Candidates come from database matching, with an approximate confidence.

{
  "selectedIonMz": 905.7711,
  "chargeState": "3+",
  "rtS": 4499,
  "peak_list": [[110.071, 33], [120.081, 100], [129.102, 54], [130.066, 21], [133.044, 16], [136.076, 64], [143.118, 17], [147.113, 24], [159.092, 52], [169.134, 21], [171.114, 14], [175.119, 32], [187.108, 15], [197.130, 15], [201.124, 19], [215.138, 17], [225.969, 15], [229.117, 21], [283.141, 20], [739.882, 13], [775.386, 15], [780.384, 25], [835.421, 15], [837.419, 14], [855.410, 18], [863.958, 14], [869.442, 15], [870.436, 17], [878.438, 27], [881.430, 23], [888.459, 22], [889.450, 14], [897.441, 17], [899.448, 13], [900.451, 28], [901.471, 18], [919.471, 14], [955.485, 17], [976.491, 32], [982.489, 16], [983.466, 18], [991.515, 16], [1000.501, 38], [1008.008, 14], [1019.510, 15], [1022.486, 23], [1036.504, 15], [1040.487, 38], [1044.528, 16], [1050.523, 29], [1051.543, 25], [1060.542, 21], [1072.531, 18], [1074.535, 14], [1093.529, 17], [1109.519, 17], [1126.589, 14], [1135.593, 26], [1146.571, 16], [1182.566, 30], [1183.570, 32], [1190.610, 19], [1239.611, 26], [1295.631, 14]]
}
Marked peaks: 147.113: y1 +K, 780.384: y6, 881.430: y7 +T, 1182.566: y9 +DW, 1295.631: y10 +I, 919.471: b8, 129.102: y1-H2O, 901.471: b8-H2O, 120.081: imm(F), 136.076: imm(Y), 159.092: imm(W), 1183.570: y9 M+1
Match: LVM[+15.9949]QLNGFVEGSEIDWTNLYDQK
Assignment confidence: probable, 90%
Not ruled out: none close
Mods: oxidation on M3
Formula: C121H183N29O40S
Theoretical neutral mass: 2714.2898 Da
Intensity explained: 31%
Backbone bonds with an ion: 6 of 22
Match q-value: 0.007
Order taken from the database: L1-F8, V9-E13, D15-W16, N18-Q22

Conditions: The sample material stems from Scophthalmus maximus. The sample: material: liver lipid droplets; time: 48 hours post-injection; treatment: PBS injection (control). Proteins were proteolysed with trypsin. MS instrument: Q Exactive HF | fragmentation: HCD.